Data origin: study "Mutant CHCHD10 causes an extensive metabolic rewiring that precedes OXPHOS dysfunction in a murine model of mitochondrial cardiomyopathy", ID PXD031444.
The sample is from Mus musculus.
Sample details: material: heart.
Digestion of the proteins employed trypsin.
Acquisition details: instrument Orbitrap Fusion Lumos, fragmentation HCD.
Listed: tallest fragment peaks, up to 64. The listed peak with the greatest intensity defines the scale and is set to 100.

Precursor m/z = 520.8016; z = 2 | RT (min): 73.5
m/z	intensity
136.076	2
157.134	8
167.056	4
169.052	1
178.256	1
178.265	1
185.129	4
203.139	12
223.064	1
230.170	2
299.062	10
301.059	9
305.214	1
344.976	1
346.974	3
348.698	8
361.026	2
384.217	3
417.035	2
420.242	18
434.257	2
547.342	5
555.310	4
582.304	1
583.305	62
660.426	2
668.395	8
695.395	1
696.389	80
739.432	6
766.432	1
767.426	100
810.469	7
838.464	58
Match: [TMTpro]-DYLAAIA
Estimated confidence: 0.50
Other contenders: [TMTpro]-DYLAALA, probability 0.50
Explained peaks (best match): 136.08 (immonium Y), 185.13 (y2-H2O+), 203.14 (y2+), 305.21 (cleaved tag), 420.24 (b1+), 555.31 (a2+), 583.31 (b2+), 668.40 (a3+), 696.39 (b3+), 739.43 (a4+), 767.43 (b4+), 810.47 (a5+), 838.46 (b5+)